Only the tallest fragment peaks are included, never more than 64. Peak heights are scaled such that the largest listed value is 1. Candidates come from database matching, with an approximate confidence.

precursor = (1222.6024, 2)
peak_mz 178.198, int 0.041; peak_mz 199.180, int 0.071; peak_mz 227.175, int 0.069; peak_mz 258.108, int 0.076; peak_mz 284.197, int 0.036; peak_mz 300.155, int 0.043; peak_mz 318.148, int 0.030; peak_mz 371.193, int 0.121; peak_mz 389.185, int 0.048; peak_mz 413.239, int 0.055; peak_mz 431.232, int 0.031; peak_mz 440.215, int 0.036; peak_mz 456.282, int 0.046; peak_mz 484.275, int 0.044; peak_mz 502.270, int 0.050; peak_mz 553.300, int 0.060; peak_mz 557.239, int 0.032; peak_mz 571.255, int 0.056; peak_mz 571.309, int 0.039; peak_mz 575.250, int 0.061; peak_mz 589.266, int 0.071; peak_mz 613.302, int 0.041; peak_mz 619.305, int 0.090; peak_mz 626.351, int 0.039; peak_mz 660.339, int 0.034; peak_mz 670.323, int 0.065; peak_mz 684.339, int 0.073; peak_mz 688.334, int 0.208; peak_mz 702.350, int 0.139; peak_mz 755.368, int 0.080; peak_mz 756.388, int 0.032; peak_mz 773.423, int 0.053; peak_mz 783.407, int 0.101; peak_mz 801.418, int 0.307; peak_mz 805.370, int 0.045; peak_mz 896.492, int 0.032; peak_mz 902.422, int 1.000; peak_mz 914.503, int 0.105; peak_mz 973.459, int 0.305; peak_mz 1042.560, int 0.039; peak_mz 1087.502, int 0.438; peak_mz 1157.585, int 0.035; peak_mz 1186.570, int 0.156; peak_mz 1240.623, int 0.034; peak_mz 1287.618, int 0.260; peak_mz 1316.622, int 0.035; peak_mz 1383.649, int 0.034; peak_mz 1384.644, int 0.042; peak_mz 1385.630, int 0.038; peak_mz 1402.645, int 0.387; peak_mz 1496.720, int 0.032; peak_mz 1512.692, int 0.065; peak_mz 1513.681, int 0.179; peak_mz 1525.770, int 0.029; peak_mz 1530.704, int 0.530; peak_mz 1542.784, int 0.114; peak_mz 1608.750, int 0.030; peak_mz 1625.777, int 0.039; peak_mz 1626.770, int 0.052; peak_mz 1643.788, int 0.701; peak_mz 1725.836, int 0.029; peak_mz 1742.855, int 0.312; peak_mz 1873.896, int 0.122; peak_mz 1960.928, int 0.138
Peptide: ILGEASMVIQDTVNAPGERISDE - very high, 99%
Mods: none
Calculated mass: 2443.1901 Da
Cleavages seen: 16 of 22
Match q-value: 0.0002
Order taken from the database: G17-E18, R19-E23
Interpreted peaks: 619.305 (y5), 805.370 (y7), 902.422 (y8), 973.459 (y9), 1087.502 (y10), 1186.570 (y11), 1287.618 (y12), 1402.645 (y13), 1530.704 (y14), 1643.788 (y15), 1742.855 (y16), 1873.896 (y17), 1960.928 (y18), 227.175 (b2), 284.197 (b3), 413.239 (b4), 484.275 (b5), 571.309 (b6), 702.350 (b7), 801.418 (b8), 914.503 (b9), 1042.560 (b10), 1157.585 (b11), 1542.784 (b15), 1384.644 (y13-H2O), 1385.630 (y13-NH3), 1512.692 (y14-H2O), 1513.681 (y14-NH3), 1625.777 (y15-H2O), 1626.770 (y15-NH3), 1725.836 (y16-NH3), 553.300 (b6-H2O), 684.339 (b7-H2O), 783.407 (b8-H2O), 896.492 (b9-H2O), 1240.623 (b12-H2O), 1525.770 (b15-NH3), 199.180 (a2), 456.282 (a5), 773.423 (a8), 258.108 (internal-GEA), 300.155 (internal-LGE), 318.148 (internal-SMV), 371.193 (internal-LGEA), 389.185 (internal-ASMV), 431.232 (internal-SMVI)

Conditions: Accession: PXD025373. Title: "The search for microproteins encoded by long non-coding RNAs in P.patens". This sample is of Physcomitrium patens origin. The workflow contained no protease digestion step. Instrument: Q Exactive HF (fragmentation by HCD).